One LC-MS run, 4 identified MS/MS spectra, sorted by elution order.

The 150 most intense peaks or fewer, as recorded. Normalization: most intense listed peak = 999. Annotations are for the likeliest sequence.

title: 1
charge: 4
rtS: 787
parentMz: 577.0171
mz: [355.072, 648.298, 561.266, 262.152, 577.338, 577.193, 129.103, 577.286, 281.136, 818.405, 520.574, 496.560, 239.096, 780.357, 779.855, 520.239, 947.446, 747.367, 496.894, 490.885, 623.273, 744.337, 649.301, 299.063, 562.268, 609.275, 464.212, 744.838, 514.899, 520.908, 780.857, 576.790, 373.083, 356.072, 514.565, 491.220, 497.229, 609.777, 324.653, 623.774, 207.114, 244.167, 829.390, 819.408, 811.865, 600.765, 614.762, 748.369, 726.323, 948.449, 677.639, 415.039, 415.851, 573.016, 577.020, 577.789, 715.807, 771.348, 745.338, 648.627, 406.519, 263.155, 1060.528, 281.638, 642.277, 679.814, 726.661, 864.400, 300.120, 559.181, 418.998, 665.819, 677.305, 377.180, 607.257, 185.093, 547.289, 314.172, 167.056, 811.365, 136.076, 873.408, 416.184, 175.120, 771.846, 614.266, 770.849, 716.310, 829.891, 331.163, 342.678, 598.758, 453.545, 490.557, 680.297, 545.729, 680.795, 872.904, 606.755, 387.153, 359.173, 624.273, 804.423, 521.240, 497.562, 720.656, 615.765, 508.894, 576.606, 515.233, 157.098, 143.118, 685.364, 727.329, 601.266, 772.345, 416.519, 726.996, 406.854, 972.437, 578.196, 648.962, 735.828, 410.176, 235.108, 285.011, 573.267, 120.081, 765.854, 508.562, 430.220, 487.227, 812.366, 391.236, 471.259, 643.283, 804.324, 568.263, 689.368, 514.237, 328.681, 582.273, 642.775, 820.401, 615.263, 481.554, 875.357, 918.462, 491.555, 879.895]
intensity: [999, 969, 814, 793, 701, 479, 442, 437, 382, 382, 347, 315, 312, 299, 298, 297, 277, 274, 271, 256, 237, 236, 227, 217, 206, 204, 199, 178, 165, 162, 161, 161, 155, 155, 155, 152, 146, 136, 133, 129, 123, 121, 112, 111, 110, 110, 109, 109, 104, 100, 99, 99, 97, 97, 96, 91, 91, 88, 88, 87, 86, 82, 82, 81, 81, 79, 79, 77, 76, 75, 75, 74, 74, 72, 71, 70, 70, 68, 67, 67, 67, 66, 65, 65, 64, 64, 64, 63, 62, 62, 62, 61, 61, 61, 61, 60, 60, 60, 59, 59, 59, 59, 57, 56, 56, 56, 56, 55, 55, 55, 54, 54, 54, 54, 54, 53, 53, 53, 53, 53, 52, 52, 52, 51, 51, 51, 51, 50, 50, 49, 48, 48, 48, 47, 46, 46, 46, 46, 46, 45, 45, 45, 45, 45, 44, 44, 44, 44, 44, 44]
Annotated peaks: 175.120: y1; 262.152: y2; 377.180: y3; 464.212: y4; 561.266: y5; 281.136: y5++; 648.298: y6; 324.653: y6++; 747.367: y7; 818.405: y8; 947.446: y9; 1060.528: y10; 811.365: y15++; 879.895: y16++; 677.305: y19+++; 726.323: y20+++; 547.289: b5; 342.678: b6++; 623.273: b11++; 415.851: b11+++; 679.814: b12++; 453.545: b12+++; 744.337: b13++; 496.560: b13+++; 779.855: b14++; 520.239: b14+++; 829.390: b15++; 872.904: b16++; 582.273: b16+++; 359.173: y3-H2O; 614.266: b11-H2O++; 614.762: b11-NH3++; 735.828: b13-NH3++; 770.849: b14-H2O++; 771.348: b14-NH3++; 864.400: b16-NH3++; 577.020: precursor++++; 157.098: SP-CO internal; 185.093: SP internal; 207.114: FS-CO internal; 235.108: FS internal; 300.120: PSD internal; 314.172: LEA internal; 387.153: SPSD internal; 120.081: imm(F); 263.155: y2 iso1; 281.638: y5++ iso1; 416.184: b11+++ iso1; 416.519: b11+++ iso2; 496.894: b13+++ iso1; 497.229: b13+++ iso2; 497.562: b13+++ iso3; 520.574: b14+++ iso1; 520.908: b14+++ iso2; 521.240: b14+++ iso3; 562.268: y5 iso1; 615.263: b11-NH3++ iso1; 615.765: b11-NH3++ iso2; 623.774: b11++ iso1; 624.273: b11++ iso2; 649.301: y6 iso1; 677.639: y19+++ iso1; 726.661: y20+++ iso1; 726.996: y20+++ iso2; 727.329: y20+++ iso3; 744.838: b13++ iso1; 745.338: b13++ iso2; 748.369: y7 iso1; 771.846: b14-NH3++ iso1; 772.345: b14-NH3++ iso2; 780.357: b14++ iso1; 780.857: b14++ iso2; 811.865: y15++ iso1; 812.366: y15++ iso2; 819.408: y8 iso1; 829.891: b15++ iso1; 873.408: b16++ iso1; 948.449: y9 iso1
Peptide: KFSPSHSSM(diox)SHLEAVSPSDSR
P(correct): 85%
Alternatives: other (15%)
Mods: dioxidation on M9; Chemical formula: C95H149N29O36S

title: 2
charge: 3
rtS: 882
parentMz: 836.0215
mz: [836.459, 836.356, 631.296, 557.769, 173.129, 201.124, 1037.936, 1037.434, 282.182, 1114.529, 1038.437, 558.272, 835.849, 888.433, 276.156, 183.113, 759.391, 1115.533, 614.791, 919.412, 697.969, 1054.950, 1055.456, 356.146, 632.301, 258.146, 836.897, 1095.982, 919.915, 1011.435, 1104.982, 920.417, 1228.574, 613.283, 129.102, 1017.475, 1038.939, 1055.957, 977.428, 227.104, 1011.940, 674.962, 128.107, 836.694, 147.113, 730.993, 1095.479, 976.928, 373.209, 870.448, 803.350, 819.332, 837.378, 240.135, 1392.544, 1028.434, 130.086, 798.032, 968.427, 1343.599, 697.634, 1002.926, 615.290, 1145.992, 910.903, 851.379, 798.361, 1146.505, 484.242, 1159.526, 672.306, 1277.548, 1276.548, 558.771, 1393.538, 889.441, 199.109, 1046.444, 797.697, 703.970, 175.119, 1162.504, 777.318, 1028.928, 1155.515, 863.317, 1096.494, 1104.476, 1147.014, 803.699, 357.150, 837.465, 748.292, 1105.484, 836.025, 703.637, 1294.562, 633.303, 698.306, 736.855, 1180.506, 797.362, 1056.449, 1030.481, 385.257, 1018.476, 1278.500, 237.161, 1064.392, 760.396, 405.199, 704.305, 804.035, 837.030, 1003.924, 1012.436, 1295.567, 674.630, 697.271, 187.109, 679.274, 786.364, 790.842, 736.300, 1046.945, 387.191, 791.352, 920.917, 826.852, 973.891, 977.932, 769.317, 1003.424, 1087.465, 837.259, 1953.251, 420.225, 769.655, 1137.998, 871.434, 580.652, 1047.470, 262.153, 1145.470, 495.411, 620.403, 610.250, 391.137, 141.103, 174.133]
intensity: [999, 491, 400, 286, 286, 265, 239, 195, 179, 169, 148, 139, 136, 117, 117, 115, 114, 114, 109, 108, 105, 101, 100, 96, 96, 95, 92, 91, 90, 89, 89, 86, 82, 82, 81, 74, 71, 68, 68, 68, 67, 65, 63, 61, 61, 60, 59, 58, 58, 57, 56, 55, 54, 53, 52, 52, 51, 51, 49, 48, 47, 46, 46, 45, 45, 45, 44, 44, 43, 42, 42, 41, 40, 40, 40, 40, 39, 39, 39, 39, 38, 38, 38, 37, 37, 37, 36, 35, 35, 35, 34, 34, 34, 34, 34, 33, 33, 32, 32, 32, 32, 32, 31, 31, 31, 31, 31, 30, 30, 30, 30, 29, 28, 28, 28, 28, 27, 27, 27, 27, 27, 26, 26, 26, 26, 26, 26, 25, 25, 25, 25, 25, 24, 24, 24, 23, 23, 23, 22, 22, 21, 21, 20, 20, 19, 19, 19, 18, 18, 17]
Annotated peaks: 147.113: y1; 276.156: y2; 405.199: y3; 631.296: y5; 759.391: y6; 888.433: y7; 1017.475: y8; 1114.529: y9; 557.769: y9++; 1228.574: y10; 614.791: y10++; 1343.599: y11; 672.306: y11++; 786.364: y13++; 919.412: y15++; 976.928: y16++; 769.317: y19+++; 201.124: b2; 1064.392: b9; 1278.500: b11; 1392.544: b12; 129.102: y1-H2O; 130.086: y1-NH3; 258.146: y2-H2O; 387.191: y3-H2O; 613.283: y5-H2O; 910.903: y15-NH3++; 1011.435: y17-H3PO4++; 1054.950: y18-H3PO4++; 183.113: b2-H2O; 282.182: b3-H2O; 1180.506: b11-H3PO4; 1294.562: b12-H3PO4; 736.300: b13-H2O++; 173.129: a2; 836.025: precursor+++; 187.109: VS internal; 199.109: PE-CO internal; 227.104: PE internal; 356.146: PEE internal; 484.242: PEEK internal; 174.133: a2 iso1; 357.150: PEE internal iso1; 558.272: y9++ iso1; 558.771: y9++ iso2; 615.290: y10++ iso1; 632.301: y5 iso1; 633.303: y5 iso2; 760.396: y6 iso1; 769.655: y19+++ iso1; 889.441: y7 iso1; 919.915: y15++ iso1; 920.417: y15++ iso2; 920.917: y15++ iso3; 977.428: y16++ iso1; 977.932: y16++ iso2; 1011.940: y17-H3PO4++ iso1; 1012.436: y17-H3PO4++ iso2; 1018.476: y8 iso1; 1055.456: y18-H3PO4++ iso1; 1055.957: y18-H3PO4++ iso2; 1056.449: y18-H3PO4++ iso3; 1115.533: y9 iso1; 1295.567: b12-H3PO4 iso1; 1393.538: b12 iso1
Peptide: VTVSS(ph)DHEEVDNPEEKPEEEK
P(correct): 90%
Alternatives: VTVS(ph)SDHEEVDNPEEKPEEEK (10%)
Same sequence; the site is what is uncertain.
Mods: phosphorylation on S5; Chemical formula: C100H157N26O47P

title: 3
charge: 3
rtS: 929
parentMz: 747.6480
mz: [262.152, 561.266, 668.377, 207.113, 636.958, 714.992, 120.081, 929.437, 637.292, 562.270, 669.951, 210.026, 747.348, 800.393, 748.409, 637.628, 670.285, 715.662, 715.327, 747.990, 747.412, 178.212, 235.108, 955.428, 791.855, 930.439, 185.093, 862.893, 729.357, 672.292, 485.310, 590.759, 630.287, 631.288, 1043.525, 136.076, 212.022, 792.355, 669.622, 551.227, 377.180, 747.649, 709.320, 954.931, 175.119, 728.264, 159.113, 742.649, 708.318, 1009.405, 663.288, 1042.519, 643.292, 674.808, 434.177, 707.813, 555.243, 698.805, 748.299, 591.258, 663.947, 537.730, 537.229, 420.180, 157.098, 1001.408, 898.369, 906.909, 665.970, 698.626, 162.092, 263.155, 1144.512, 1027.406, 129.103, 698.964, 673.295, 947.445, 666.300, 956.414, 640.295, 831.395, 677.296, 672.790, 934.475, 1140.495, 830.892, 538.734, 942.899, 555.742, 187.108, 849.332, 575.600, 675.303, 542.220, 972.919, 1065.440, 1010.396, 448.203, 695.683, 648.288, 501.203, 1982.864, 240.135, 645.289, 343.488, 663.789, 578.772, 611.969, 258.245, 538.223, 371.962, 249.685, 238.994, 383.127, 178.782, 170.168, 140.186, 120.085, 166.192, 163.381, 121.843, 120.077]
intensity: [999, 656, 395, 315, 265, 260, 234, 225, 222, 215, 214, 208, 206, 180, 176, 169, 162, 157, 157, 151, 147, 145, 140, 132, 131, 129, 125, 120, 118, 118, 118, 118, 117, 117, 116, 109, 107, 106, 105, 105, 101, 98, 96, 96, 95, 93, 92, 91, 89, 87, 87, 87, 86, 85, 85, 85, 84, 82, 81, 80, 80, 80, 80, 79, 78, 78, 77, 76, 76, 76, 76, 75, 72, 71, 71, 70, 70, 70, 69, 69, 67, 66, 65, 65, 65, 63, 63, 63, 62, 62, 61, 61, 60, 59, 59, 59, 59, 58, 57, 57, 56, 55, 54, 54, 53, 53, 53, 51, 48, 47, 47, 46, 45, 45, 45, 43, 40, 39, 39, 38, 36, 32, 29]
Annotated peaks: 175.119: y1; 262.152: y2; 377.180: y3; 561.266: y5; 728.264: y6; 898.369: y8; 1027.406: y9; 1140.495: y10; 698.626: y19+++; 235.108: b2; 643.292: b6; 551.227: b10++; 672.292: b12++; 707.813: b13++; 630.287: y6-H3PO4; 729.357: y7-H3PO4; 800.393: y8-H3PO4; 929.437: y9-H3PO4; 1009.405: y9-H2O; 1010.396: y9-NH3; 1042.519: y10-H3PO4; 862.893: y16-H3PO4++; 954.931: y18-H3PO4++; 542.220: b10-H2O++; 663.288: b12-H2O++; 698.805: b13-H2O++; 791.855: b15-H3PO4++; 207.113: a2; 714.992: precursor-H3PO4+++; 747.649: precursor+++; 157.098: SP-CO internal; 185.093: SP internal; 120.081: imm(F); 263.155: y2 iso1; 562.270: y5 iso1; 663.789: b12-H2O++ iso1; 672.790: b12++ iso1; 673.295: b12++ iso2; 698.964: y19+++ iso1; 708.318: b13++ iso1; 715.327: precursor-H3PO4+++ iso1; 715.662: precursor-H3PO4+++ iso2; 747.990: precursor+++ iso1; 792.355: b15-H3PO4++ iso1; 930.439: y9-H3PO4 iso1; 955.428: y18-H3PO4++ iso1
Peptide: FSPSHSSM(ox)SHLEAVS(ph)PSDSR
P(correct): 90%
Alternatives: FSPSHSSMSH(ox)LEAVS(ph)PSDSR (5%)
Same sequence; the site is what is uncertain.
Mods: oxidation on M8 and phosphorylation on S15; Chemical formula: C89H138N27O37PS

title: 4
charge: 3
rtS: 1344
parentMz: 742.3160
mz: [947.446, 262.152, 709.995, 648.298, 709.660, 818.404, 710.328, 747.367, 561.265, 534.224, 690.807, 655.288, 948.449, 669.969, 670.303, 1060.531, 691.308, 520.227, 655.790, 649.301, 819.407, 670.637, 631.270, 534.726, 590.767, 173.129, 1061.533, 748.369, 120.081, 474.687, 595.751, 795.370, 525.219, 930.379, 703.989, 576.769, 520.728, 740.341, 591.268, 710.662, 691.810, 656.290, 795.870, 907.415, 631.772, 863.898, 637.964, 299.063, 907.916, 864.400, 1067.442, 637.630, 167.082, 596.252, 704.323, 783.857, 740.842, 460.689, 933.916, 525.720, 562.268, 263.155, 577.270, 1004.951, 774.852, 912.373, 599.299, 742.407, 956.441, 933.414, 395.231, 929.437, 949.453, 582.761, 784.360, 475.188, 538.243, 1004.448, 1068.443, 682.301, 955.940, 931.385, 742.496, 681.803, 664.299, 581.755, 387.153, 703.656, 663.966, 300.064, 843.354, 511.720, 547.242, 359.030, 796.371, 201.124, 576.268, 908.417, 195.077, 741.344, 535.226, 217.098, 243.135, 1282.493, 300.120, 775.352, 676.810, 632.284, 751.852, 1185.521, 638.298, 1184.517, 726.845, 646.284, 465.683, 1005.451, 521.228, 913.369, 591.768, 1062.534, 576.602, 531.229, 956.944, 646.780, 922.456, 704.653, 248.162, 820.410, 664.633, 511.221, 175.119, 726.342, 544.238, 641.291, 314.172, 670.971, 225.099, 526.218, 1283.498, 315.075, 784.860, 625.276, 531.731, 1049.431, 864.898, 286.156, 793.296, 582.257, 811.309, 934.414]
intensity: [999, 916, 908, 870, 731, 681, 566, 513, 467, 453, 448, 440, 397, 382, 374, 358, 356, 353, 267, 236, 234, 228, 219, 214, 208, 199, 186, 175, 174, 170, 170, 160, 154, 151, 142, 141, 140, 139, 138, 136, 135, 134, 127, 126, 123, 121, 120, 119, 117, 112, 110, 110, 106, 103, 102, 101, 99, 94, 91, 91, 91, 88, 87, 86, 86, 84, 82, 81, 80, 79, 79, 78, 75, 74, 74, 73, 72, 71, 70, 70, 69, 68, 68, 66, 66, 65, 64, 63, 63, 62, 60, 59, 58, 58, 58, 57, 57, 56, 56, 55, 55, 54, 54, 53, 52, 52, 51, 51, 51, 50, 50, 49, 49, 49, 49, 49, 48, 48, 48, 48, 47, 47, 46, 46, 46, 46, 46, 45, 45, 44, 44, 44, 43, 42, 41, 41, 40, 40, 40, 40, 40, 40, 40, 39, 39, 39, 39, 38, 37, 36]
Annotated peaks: 175.119: y1; 262.152: y2; 561.265: y5; 648.298: y6; 747.367: y7; 818.404: y8; 947.446: y9; 1060.531: y10; 599.299: y11++; 751.852: y14++; 795.370: y15++; 863.898: y16++; 907.415: y17++; 955.940: y18++; 637.630: y18+++; 315.075: b2; 544.238: y5-NH3; 631.270: y6-NH3; 929.437: y9-H2O; 217.098: b2-H3PO4; 538.243: b5-H3PO4; 625.276: b6-H3PO4; 843.354: b8-H3PO4; 930.379: b9-H3PO4; 1067.442: b10-H3PO4; 534.224: b10-H3PO4++; 590.767: b11-H3PO4++; 655.288: b12-H3PO4++; 690.807: b13-H3PO4++; 740.341: b14-H3PO4++; 783.857: b15-H3PO4++; 933.414: b18-H3PO4++; 709.660: precursor-H3PO4+++; 225.099: SH internal; 243.135: LE internal; 300.120: PSD internal; 314.172: LEA internal; 387.153: SPSD internal; 120.081: imm(F); 263.155: y2 iso1; 534.726: b10-H3PO4++ iso1; 535.226: b10-H3PO4++ iso2; 562.268: y5 iso1; 591.268: b11-H3PO4++ iso1; 591.768: b11-H3PO4++ iso2; 637.964: y18+++ iso1; 638.298: y18+++ iso2; 649.301: y6 iso1; 655.790: b12-H3PO4++ iso1; 656.290: b12-H3PO4++ iso2; 691.308: b13-H3PO4++ iso1; 691.810: b13-H3PO4++ iso2; 709.995: precursor-H3PO4+++ iso1; 710.328: precursor-H3PO4+++ iso2; 710.662: precursor-H3PO4+++ iso3; 740.842: b14-H3PO4++ iso1; 741.344: b14-H3PO4++ iso2; 748.369: y7 iso1; 784.360: b15-H3PO4++ iso1; 784.860: b15-H3PO4++ iso2; 795.870: y15++ iso1; 796.371: y15++ iso2; 819.407: y8 iso1; 820.410: y8 iso2; 864.400: y16++ iso1; 864.898: y16++ iso2; 907.916: y17++ iso1; 908.417: y17++ iso2; 931.385: b9-H3PO4 iso1; 933.916: b18-H3PO4++ iso1; 934.414: b18-H3PO4++ iso2; 948.449: y9 iso1; 949.453: y9 iso2; 956.441: y18++ iso1; 956.944: y18++ iso2; 1061.533: y10 iso1; 1062.534: y10 iso2; 1068.443: b10-H3PO4 iso1
Peptide: FS(ph)PSHSSMSHLEAVSPSDSR
P(correct): 95%
Mods: phosphorylation on S2; Chemical formula: C89H138N27O36PS

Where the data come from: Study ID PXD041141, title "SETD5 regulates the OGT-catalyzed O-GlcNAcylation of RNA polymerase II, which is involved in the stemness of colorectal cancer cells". The sample was sourced from Homo sapiens. Recorded for this sample: strain: HEK293T; material: cells, anti-FLAG immunoprecipitate (SETD5 gel band); genotype: Flag-SETD5 and OGT overexpression; treatment: Thiamet-G (OGA inhibitor); extract: anti-FLAG immunoprecipitation, in-gel tryptic digest. Digested with trypsin. Recorded with HCD fragmentation (instrument: Orbitrap Fusion Lumos).